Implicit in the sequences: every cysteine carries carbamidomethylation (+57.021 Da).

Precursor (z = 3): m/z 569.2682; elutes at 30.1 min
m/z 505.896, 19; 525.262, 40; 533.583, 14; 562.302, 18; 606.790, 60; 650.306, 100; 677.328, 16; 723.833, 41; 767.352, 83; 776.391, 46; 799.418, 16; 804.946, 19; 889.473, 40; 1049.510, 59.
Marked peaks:
562.302 y5
677.328 y6 +D
776.391 y7 +V
889.473 y8 +L
1049.510 y9 +C
525.262 y9 2+
606.790 y10 2+ +Y
650.306 y11 2+ +S
723.833 y12 2+ +F
767.352 y13 2+ +S
What it could be:
1. ATSFSYCLVDRDSGK - 99%
PTMs: only the fixed ones | Chemical formula: C72H112N20O26S | Mass error: +2.9 ppm | Bond coverage: 9 of 14 | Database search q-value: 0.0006 | Precursor neutral mass: 1704.783 Da | Order taken from the database: A1-T2, R11-K15

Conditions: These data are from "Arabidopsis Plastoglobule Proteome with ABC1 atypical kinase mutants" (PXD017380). The material is from Arabidopsis thaliana. The sample: strain: Col-0; time: 2.5 weeks growth; medium: soil, 16 hour photoperiod. Proteins were digested with trypsin. The data come from Q Exactive.